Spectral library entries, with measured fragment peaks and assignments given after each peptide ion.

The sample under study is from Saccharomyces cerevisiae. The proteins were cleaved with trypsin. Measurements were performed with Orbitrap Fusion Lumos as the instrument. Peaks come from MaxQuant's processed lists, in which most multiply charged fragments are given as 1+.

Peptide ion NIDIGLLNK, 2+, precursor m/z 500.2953
183.113 13
200.140 100 a2
201.124 7 ID-CO internal
226.119 5
228.134 22 b2
229.119 6 ID internal
244.129 3 y2-NH3
245.186 4
261.156 21 y2
284.197 4 IGL internal
285.161 3
285.663 3
286.141 10 DIG internal
309.108 4
343.162 13 b3
360.780 3
371.230 8
374.241 13 y3
387.187 3
398.242 3 GLLN internal
399.225 12 IDIG internal
448.267 5
484.312 4
487.325 5 y4
512.307 4
544.347 30 y5
569.317 5
570.319 7
655.406 3
657.431 18 y6
683.404 7
726.446 4
753.439 6
754.440 26
769.366 3
772.457 86 y7
867.522 7
885.537 3 y8
895.525 16
1002.215 4
Assignment confidence: 99%

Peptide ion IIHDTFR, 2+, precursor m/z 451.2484
199.181 10 a2
201.124 4
207.161 2
223.156 18
233.140 3
234.124 19
244.166 2
251.151 100
253.093 5
261.135 3
279.145 3
290.161 8
302.162 4
305.161 1 y2-NH3
320.172 9
329.159 2 y5-H2O 2+
338.183 12
346.224 3 b3-H2O
348.167 7
364.235 33 b3
366.178 19 IHD internal
416.230 1
418.716 2
419.217 2
423.236 12 y3
423.272 2
433.256 6
518.294 1
538.262 21 y4
652.353 4
658.294 2 y5-NH3
675.321 60 y5
680.398 1
765.440 2
788.406 8 y6
804.442 2
806.442 2
900.422 2
1159.609 4
1306.677 13
Assignment confidence: 99%

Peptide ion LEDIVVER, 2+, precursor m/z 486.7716
187.108 4
197.129 5
201.124 5 DI-CO internal
207.113 2
215.139 39 a2
226.083 3
226.119 2
229.119 4 DI internal
243.109 4
243.134 19 b2
245.077 2 ED internal
287.136 3 y2-NH3
304.162 4 y2
305.182 3
328.187 3 DIV internal
358.162 18 b3
373.156 5
386.204 4 y3-NH3
400.231 10
403.231 15 y3
439.220 2
443.250 2
502.299 30 y4
513.315 8
530.203 7
539.283 5
615.383 25 y5
628.342 7
686.292 3
730.410 100 y6
758.406 4
775.411 4
787.409 4
832.433 4
836.429 3
841.441 5 y7-H2O
854.439 4
855.443 12
859.452 37 y7
954.527 3
Assignment confidence: 99%

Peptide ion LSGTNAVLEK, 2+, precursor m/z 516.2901
185.128 11
191.118 9
201.123 24 b2
218.150 29
239.114 9
240.134 9 b3-H2O
251.121 16
258.145 9 b3
272.172 7
276.156 8 y2
288.203 28
298.213 14
299.172 7
299.216 21
331.234 12
332.237 19
370.253 9
389.240 23 y3
416.157 17
443.710 6
452.715 12
470.233 6
476.239 9
488.308 8 y4
559.346 8 y5
597.336 24
673.389 19 y6
698.385 6
746.394 8
774.438 9 y7
775.385 8
812.392 7
813.449 12 y8-H2O
831.458 77 y8
889.428 21
900.479 20 y9-H2O
918.490 100 y9
928.473 7
1032.520 20
1251.569 17
Assignment confidence: 99%

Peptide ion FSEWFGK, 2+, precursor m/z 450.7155
190.098 3
201.124 5
204.135 17 y2
207.040 11
207.113 18 a2
217.098 4 b2-H2O
224.067 3
234.051 4
235.035 3
235.108 8 b2
242.078 6
251.078 9
252.062 19
260.104 5
305.125 6
305.161 18
306.109 29
316.130 5
322.188 43
323.136 41
334.104 4
351.131 7
351.204 29 y3
403.163 11 SEW internal
435.273 38
438.163 4
445.257 5
466.158 8
532.289 11
537.284 16 y4
550.300 100
560.284 15
607.357 3
648.315 6 y5-H2O
649.369 16
666.327 12 y5
753.359 43 y6
801.370 5
819.381 7
882.413 5
Assignment confidence: 99%

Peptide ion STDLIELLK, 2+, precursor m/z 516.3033
183.113 6
183.149 7
187.144 6
189.087 15 b2
199.180 45
201.123 10
227.175 12
228.134 21
229.118 16
242.150 7
243.134 6
260.197 12 y2
284.172 9
286.104 12 b3-H2O
304.114 18 b3
327.203 9
341.219 6
342.202 6 DLI internal
355.211 5
356.217 10 LIE internal
357.177 6
373.282 12 y3
397.208 5
454.302 5
468.292 6
469.302 7 LIEL internal
471.245 13 DLIE internal
502.325 18 y4
507.299 9 precursor-H2O 2+
584.329 11
615.409 30 y5
654.358 19
728.493 27 y6
767.442 7
843.520 83 y7
846.485 6
864.495 100
975.526 12
993.538 21
1031.599 46 precursor
Assignment confidence: 99%